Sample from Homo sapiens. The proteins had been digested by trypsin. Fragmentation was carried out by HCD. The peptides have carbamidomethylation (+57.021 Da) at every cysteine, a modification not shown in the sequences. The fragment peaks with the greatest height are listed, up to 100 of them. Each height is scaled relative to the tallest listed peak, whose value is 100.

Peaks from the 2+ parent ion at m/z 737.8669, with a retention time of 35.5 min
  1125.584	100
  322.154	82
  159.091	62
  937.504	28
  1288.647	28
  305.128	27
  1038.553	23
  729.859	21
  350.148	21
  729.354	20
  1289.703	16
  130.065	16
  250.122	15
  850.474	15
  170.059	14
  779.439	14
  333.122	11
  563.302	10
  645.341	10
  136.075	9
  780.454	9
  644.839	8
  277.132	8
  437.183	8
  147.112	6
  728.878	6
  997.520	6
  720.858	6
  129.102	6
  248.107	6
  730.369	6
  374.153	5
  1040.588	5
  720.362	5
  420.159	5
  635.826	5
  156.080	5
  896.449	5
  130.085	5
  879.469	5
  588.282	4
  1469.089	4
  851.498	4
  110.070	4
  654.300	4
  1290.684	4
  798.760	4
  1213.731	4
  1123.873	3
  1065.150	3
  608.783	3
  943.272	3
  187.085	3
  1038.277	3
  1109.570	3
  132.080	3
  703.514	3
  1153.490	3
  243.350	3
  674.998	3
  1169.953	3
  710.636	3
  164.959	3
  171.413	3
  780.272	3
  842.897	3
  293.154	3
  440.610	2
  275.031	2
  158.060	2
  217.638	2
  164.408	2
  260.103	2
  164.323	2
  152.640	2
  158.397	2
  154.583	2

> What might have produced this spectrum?
WYSTSAFSRLEK (almost certain)

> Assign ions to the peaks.
y10 1125.584; a2 322.154; W immonium 159.091; y8 937.504; y11 1288.647; y9 1038.553; precursor-NH3++ isotope 729.859; b2 350.148; precursor-NH3++ 729.354; y7 850.474; y6 779.439; y10++ 563.302; Y immonium 136.075; b3 437.183; y1 147.112; y1-H2O 129.102; y11-H2O++ 635.826; y1-NH3 130.085

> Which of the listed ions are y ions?
y1, y6, y7, y8, y9, y10 and y11.